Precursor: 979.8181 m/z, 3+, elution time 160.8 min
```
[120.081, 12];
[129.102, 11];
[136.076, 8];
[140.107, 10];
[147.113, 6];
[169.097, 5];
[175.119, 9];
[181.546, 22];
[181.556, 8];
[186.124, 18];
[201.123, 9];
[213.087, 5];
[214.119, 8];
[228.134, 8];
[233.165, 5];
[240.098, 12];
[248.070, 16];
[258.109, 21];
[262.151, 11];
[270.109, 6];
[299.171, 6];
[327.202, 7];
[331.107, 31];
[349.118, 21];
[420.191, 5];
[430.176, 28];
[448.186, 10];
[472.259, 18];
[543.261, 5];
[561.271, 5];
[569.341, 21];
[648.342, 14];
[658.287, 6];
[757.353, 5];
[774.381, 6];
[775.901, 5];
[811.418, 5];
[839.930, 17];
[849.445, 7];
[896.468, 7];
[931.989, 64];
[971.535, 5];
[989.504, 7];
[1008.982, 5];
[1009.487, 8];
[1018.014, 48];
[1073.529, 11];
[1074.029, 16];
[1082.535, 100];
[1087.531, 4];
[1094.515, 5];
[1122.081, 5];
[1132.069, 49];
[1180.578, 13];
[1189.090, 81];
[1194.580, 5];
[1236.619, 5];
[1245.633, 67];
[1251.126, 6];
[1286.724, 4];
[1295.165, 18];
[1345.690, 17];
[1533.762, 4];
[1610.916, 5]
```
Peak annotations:
y20^2+: 1082.535
y22^2+: 1189.090
y23^2+: 1245.633
y17^2+: 931.989
y21^2+: 1132.069
y19^2+: 1018.014
b3-H2O: 331.107
b4-H2O: 430.176
b3: 349.118
internal NV-CO: 186.124
y24^2+: 1295.165
y15^2+: 839.930
y25^2+: 1345.690
y20-NH3^2+: 1074.029
b2: 248.070
y5: 648.342
y22-NH3^2+: 1180.578
y2: 262.151
y20-H2O^2+: 1073.529
b4: 448.186
internal TV: 201.123
y1: 175.119
internal NV: 214.119
internal LN: 228.134
imm(Y): 136.076
internal VLN: 327.202
y18^2+: 989.504
y16^2+: 896.468
b6-NH3: 658.287
b7: 774.381
internal LGAG: 299.171
b5-H2O: 543.261
b7-NH3: 757.353
b5: 561.271
y23-H2O^2+: 1236.619
y14^2+: 811.418
a4: 420.191
y13^2+: 775.901
y13-NH3: 1533.762
Candidate: SC[+57.0215]TVLNVEGDALGAGLLQNYVDRTESR (99%)
Explained intensity: 78%
Bond coverage: 16 of 26
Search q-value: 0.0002
Neutral mass: 2936.432 Da

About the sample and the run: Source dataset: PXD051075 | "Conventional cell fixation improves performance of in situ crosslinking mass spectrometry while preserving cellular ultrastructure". Species in the dataset: Escherichia coli and Homo sapiens. The sample: strain: A549; material: cells; treatment: no fixation; dose: 1 mM labeling reagent; time: 30 min labeling; medium: Ham's F-12K with 10% FBS. Protease: trypsin. Run on Orbitrap Eclipse, fragmented with HCD.